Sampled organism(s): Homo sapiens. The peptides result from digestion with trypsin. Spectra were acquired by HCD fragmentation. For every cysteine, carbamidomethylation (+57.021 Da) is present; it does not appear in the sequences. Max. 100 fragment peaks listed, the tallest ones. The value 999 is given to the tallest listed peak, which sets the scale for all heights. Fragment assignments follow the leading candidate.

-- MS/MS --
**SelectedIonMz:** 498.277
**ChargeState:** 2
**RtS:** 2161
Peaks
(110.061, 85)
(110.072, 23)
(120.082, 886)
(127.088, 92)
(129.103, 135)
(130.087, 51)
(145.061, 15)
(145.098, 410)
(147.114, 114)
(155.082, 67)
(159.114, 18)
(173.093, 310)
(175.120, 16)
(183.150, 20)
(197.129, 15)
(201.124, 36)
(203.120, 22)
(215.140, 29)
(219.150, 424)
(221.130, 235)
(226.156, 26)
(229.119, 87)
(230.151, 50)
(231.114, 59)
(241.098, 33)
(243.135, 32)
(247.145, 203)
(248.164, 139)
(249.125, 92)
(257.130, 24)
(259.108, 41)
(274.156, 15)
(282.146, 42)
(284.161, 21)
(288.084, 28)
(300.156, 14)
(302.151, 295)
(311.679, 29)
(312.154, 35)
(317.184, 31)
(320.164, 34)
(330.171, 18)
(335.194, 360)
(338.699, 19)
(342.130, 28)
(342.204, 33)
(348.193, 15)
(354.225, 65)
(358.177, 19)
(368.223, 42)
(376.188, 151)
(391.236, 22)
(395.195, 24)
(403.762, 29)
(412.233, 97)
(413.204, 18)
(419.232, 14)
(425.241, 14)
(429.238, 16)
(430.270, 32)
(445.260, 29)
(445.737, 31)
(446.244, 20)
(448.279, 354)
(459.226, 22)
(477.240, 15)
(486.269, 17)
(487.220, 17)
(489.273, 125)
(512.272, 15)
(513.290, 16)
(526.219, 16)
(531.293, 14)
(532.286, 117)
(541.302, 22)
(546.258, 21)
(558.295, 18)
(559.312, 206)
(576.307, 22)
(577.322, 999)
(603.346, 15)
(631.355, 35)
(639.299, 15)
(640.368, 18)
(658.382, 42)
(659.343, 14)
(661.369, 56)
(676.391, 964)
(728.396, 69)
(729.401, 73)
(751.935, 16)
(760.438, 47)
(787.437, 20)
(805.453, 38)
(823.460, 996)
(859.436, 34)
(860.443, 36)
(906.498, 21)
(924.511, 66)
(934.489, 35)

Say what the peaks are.
147.114 y_1 +K, 248.164 y_2 +T, 335.194 y_3 +S, 448.279 y_4 +L, 577.322 y_5 +E, 676.391 y_6 +V, 338.699 y_6^2, 823.460 y_7 +F, 412.233 y_7^2, 924.511 y_8 +T, 173.093 b_2 +AT, 320.164 b_3 +F, 419.232 b_4 +V, 129.103 y_1-H2O, 130.087 y_1-NH3, 230.151 y_2-H2O, 317.184 y_3-H2O, 430.270 y_4-H2O, 559.312 y_5-H2O, 658.382 y_6-H2O, 805.453 y_7-H2O, 906.498 y_8-H2O, 155.082 b_2-H2O, 302.151 b_3-H2O, 145.098 a_2, 391.236 a_4, 489.273 precursor-H2O^2, 201.124 internal LS, 215.140 internal EL-CO, 219.150 internal FV-CO, 221.130 internal TF-CO, 229.119 internal VE, 231.114 internal TF-H2O, 243.135 internal EL, 247.145 internal FV, 249.125 internal TF, 342.204 internal VEL, 348.193 internal TFV, 358.177 internal FVE-H2O, 376.188 internal FVE, 429.238 internal VELS, 477.240 internal TFVE, 120.082 immonium F

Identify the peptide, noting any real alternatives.
ATFVELSTK (99%)